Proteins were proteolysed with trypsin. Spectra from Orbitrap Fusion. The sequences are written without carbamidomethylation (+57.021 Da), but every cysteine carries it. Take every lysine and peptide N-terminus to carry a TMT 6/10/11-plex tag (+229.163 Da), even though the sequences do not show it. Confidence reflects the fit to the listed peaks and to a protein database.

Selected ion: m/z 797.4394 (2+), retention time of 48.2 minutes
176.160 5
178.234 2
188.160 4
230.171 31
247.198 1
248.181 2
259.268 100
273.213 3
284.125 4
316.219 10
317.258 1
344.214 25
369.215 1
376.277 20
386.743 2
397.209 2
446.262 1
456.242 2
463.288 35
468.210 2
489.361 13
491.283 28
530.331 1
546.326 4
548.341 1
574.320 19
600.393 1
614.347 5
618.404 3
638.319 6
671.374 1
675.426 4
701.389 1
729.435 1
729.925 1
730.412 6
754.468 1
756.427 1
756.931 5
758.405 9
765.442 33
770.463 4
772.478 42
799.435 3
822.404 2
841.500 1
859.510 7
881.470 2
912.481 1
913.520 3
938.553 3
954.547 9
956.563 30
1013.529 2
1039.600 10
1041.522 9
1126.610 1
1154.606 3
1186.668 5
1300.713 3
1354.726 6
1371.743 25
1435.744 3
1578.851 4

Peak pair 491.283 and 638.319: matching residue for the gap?
Gap of 147.036 observed, consistent with residue mass 147.035 for methionine (M) with oxidation.

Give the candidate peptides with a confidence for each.
NFM[Oxidation]PSPGEIK
Conf.: 99%

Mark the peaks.
y1 (376.277), y2 (489.361), y3 (618.404), y4 (675.426), y5 (772.478), y5++ (386.743), y6 (859.510), y7 (956.563), b1 (344.214), b2 (491.283), b3 (638.319), b5 (822.404), y3-H2O (600.393), y5-H2O (754.468), y6-H2O (841.500), y7-H2O (938.553), y8-CH4SO (1039.600), y9-CH4SO (1186.668), b3-CH4SO (574.320), b4-CH4SO (671.374), b5-CH4SO (758.405), b7-CH4SO (912.481), b8-CH4SO (1041.522), b9-CH4SO (1154.606), a1 (316.219), a2 (463.288), p-CH4SO++ (765.442), internal PGE (284.125), internal PGEI (397.209), internal PSPGE (468.210), cleaved tag (230.171)